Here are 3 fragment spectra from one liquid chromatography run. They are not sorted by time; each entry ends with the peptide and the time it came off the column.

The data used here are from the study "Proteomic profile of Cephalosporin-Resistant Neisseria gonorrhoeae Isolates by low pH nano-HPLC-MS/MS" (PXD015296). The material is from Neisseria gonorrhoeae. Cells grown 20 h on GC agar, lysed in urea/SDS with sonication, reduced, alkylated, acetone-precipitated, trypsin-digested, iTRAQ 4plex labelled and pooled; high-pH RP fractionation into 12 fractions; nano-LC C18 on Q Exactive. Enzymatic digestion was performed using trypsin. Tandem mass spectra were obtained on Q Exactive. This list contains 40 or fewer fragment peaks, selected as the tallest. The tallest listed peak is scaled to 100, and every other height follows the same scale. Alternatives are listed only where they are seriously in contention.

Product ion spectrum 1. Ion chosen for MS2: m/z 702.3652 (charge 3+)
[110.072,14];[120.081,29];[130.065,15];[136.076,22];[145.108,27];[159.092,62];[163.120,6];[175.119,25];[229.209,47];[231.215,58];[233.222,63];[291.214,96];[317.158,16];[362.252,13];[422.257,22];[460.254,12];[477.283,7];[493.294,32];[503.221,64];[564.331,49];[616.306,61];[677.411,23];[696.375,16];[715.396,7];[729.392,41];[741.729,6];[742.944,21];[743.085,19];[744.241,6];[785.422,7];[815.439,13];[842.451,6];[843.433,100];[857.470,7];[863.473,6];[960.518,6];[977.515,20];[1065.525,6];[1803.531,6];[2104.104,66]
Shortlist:
- (+144.10)-GN(+0.98)ADLLNWVNGEIAAMK(+144.10) [confident]
Peak identities:
843.433	b(7)
291.214	y(1)
503.221	b(4)
159.092	imm(W)
616.306	b(5)
564.331	y(4)
729.392	b(6)
493.294	y(3)
145.108	intact tag
677.411	y(5)
422.257	y(2)
977.515	y(8)
317.158	b(2)
696.375	prec-H2O³⁺
815.439	a(7)
863.473	y(7)
RT: 111.3 min

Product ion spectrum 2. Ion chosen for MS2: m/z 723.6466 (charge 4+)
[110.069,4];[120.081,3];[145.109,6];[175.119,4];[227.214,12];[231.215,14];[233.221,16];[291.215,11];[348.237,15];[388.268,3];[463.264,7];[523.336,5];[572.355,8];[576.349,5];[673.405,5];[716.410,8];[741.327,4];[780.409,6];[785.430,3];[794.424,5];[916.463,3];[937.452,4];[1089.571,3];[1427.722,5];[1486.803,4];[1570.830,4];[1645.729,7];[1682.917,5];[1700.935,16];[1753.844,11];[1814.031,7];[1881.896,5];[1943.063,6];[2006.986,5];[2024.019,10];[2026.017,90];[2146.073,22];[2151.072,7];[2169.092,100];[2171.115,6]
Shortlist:
- (+144.10)-LTVNTPAEEK(+144.10)DTLLQAVGM(+15.99)LN(+0.98)GK(+144.10) [confident]
Peak identities:
1700.935	b(13)
348.237	y(2)
291.215	y(1)
572.355	b(4)
716.410	y(6)-CH4SO
463.264	y(3)
1814.031	b(14)
780.409	y(6)
145.109	intact tag
576.349	y(4)
673.405	b(5)
794.424	b(12)²⁺
1682.917	b(13)-H2O
1570.830	b(12)-NH3
1486.803	b(11)
785.430	b(12)-H2O²⁺
RT: 93.8 min

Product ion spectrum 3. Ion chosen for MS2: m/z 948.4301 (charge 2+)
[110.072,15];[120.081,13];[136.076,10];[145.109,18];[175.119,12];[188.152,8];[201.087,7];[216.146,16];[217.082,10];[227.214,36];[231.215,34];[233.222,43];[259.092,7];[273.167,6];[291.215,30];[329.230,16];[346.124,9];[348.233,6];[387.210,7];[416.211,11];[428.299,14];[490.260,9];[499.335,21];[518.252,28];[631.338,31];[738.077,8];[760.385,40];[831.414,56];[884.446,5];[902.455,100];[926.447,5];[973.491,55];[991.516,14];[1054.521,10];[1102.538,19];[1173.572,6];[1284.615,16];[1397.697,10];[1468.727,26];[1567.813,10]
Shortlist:
- (+144.10)-QNMIEAAAEASEELMD [confident]
Peak identities:
902.455	b(7)
831.414	b(6)
973.491	b(8)
760.385	b(5)
631.338	b(4)
518.252	b(3)
1102.538	b(9)
145.109	intact tag
217.082	SE internal
346.124	SEE internal
490.260	a(3)
387.210	b(2)
259.092	EE internal
201.087	EA internal
273.167	b(1)
1173.572	b(10)
884.446	b(7)-H2O
RT: 109.0 min